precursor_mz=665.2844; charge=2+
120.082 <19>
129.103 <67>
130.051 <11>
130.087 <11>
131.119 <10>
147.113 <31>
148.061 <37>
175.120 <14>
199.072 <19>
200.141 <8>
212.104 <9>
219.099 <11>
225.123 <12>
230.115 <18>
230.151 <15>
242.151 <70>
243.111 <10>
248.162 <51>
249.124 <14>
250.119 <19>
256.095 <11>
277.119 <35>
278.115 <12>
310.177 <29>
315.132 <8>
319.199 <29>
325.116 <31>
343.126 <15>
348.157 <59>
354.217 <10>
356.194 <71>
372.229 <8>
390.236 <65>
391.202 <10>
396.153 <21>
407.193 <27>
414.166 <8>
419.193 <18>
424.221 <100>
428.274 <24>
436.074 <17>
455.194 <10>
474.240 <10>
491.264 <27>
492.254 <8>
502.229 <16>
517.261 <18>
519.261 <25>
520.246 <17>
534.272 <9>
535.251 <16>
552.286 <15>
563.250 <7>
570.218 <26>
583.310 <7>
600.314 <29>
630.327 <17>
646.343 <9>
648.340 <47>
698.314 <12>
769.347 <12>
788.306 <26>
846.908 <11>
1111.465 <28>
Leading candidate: TN(-17.03)GSAKPGAGGDDAE
Match confidence: 40%
Lower-ranked matches: something unlisted (prob. 60%)
Neutral mass: 1328.554 Da
Peak assignments: 148.06 -> y1, 325.12 -> b4-H2O, 1111.47 -> b13, 788.31 -> y9, 396.15 -> b5-H2O, 199.07 -> b2, 343.13 -> b4, 256.10 -> b3, 219.10 -> y2, 130.05 -> y1-H2O, 414.17 -> b5, 315.13 -> a4

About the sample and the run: In terms of species, the sample is from Arabidopsis thaliana. Sample details: strain: Col-0; genotype: wild type; material: seedlings (cotyledons); treatment: none (no lincomycin); time: 6 days after sowing; extract: soluble protein fraction. The protease here was trypsin. For these measurements the instrument was Q Exactive.